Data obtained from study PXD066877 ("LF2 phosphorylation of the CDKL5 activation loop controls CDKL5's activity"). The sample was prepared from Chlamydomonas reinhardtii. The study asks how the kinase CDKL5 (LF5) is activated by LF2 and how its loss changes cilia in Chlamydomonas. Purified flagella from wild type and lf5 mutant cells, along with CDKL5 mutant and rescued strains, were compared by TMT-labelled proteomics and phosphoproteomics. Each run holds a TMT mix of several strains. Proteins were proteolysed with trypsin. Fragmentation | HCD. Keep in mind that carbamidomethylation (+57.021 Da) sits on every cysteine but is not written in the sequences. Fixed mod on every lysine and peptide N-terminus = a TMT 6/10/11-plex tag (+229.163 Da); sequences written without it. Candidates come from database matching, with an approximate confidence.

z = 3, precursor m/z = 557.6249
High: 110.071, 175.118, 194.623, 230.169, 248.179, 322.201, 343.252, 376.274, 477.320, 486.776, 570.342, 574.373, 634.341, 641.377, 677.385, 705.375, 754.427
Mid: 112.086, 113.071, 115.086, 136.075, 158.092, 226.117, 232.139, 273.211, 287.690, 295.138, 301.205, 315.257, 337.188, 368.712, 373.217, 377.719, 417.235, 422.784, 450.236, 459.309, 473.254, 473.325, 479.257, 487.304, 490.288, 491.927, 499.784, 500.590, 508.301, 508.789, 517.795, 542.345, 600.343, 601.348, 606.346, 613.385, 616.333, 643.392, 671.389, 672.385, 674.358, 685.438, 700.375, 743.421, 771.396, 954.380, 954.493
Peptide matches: {"LM[Oxidation]GSAPQS[Phospho]PTK": "very high"}
Calculated mass: 1669.8516 Da | Mass error: +0.8 ppm | Share of listed intensity explained: 45% | Backbone bonds with an ion: 7 of 10 | Source protein: Uncharacterized protein (CHLRE_04g222550v5, A0A2K3DUC2) | Location: 140-150
Fragment matches: y1 at 376.274 | y2 at 477.320 | y3 at 574.373 | y3 2+ at 287.690 | b1 at 343.252 | b2 at 490.288 | b4 at 634.341 | b5 at 705.375 | y2-H2O at 459.309 | y4-H3PO4 at 643.392 | y4-H3PO4 2+ at 322.201 | b4-CH4SO at 570.342 | b4-H2O at 616.333 | b5-CH4SO at 641.377 | a1 at 315.257 | a4 at 606.346 | a5 at 677.385 | whole tag at 230.169